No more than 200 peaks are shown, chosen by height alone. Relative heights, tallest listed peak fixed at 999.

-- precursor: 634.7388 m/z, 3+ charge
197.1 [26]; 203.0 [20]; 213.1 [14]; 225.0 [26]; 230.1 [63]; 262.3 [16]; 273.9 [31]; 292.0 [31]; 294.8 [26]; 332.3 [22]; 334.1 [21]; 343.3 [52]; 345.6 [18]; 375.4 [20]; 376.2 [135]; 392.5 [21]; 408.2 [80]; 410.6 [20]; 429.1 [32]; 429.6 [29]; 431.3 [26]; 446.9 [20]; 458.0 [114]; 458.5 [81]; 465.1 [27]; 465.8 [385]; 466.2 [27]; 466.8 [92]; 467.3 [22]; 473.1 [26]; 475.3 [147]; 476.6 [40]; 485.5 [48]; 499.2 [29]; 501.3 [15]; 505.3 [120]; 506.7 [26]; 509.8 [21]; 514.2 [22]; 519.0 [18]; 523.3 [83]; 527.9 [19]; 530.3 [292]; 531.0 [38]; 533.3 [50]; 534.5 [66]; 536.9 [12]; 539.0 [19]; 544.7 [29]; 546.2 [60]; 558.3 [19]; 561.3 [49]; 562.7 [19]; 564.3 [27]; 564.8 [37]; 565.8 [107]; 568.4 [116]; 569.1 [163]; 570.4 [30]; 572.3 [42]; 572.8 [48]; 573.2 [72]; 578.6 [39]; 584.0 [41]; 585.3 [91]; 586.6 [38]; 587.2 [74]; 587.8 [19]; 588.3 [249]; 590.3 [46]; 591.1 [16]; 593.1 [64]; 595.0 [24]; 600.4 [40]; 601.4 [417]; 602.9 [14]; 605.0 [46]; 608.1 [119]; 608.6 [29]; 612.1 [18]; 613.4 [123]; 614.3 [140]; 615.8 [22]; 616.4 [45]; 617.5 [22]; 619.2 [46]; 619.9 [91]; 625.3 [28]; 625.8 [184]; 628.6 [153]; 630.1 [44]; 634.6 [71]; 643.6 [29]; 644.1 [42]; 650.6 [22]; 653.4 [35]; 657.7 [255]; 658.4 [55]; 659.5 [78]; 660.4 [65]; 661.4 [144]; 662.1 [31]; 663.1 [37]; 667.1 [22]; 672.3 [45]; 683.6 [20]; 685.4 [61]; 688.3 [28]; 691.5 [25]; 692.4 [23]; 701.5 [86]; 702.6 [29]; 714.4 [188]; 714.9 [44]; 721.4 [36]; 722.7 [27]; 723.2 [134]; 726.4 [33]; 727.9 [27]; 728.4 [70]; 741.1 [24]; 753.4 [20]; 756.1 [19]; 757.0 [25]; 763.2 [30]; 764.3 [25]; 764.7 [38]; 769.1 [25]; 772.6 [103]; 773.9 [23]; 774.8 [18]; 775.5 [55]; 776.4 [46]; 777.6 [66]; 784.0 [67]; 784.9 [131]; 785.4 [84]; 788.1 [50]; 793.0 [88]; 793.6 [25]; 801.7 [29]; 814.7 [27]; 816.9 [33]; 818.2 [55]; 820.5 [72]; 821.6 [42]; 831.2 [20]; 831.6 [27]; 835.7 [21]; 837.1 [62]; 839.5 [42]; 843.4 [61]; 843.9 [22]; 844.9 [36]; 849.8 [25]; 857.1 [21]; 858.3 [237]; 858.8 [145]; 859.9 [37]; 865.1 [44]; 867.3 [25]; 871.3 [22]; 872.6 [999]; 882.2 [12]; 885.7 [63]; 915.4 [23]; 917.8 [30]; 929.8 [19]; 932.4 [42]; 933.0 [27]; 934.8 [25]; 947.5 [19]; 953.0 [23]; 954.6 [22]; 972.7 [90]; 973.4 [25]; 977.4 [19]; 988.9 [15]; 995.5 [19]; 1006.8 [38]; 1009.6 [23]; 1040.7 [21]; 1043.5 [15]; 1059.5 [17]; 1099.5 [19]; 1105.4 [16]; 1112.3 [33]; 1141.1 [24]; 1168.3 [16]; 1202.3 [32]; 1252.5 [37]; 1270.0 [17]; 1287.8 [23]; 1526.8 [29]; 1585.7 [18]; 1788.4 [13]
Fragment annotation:
376.2  y(1)+
475.3  y(2)+
588.3  y(3)+
701.5  y(4)+
772.6  y(5)+
972.7  y(7)+
723.2  y(9)++
343.3  b(1)+
408.2  b(3)++
465.8  b(4)++
1059.5  b(5)+
530.3  b(5)++
565.8  b(6)++
601.4  b(7)++
657.7  b(8)++
1526.8  b(10)+
702.6  y(4)+ isotope
Leading candidate: [TMT6plex]-IDK[TMT6plex]DEAAILVK[TMT6plex] 0.99
Precursor mass error: +7.3 ppm
Intensity explained: 23%
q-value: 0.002
Protein: Acyl-coenzyme A dehydrogenase (fadE, Q8X7R2)
Protein positions: 768-778
Cleavage: one end was not made by the enzyme

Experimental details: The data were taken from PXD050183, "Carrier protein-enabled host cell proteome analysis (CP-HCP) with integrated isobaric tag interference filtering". The sample was taken from Escherichia coli. Sample details: strain: DH5-alpha; material: cell lysate digest; medium: LB broth. The protease here was trypsin. Measured on Orbitrap Fusion (CID). Fragment masses are of low resolution, good to about 0.5 m/z.